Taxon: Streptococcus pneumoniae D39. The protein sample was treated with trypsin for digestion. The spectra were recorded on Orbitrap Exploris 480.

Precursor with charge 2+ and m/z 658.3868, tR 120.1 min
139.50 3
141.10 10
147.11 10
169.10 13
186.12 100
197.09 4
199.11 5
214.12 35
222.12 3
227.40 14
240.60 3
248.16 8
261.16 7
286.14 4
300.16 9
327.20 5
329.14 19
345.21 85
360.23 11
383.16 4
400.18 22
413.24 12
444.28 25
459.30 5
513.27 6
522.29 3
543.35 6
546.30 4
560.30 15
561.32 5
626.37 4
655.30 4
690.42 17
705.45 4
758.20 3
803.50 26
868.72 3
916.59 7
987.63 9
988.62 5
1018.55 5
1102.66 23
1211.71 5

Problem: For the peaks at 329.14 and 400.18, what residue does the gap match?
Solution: It works out to 71.04, which fits alanine (A) (residue mass 71.04).

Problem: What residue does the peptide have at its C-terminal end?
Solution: That is lysine (K).

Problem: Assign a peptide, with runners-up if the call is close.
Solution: NVDAILFVVPTK
ID confidence: 0.99

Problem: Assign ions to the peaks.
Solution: y(1) (147.11), a(2) (186.12), b(2)-NH3 (197.09), internal PT (199.11), b(2) (214.12), y(2) (248.16), internal LF (261.16), internal VDA (286.14), internal DAI (300.16), y(3)-H2O (327.20), b(3) (329.14), y(3) (345.21), internal LFV (360.23), b(4)-NH3 (383.16), b(4) (400.18), internal DAIL (413.24), y(4) (444.28), internal LFVV (459.30), b(5) (513.27), y(5) (543.35), y(6) (690.42), y(7) (803.50), y(8) (916.59), y(9) (987.63), y(10) (1102.66)

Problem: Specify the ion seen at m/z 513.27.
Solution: The peak at m/z 513.27 is the ion b(5), which here means the first 5 residues (NVDAI), charge 1+.

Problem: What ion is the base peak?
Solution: The signal at m/z 186.12 corresponds to a(2), namely the first 2 residues (NV), charge 1+, minus CO.

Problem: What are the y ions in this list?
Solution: y1, y2, y3, y4, y5, y6, y7, y8, y9 and y10.

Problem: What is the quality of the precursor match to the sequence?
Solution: Error +3.3 ppm vs. calculated m/z 658.3846.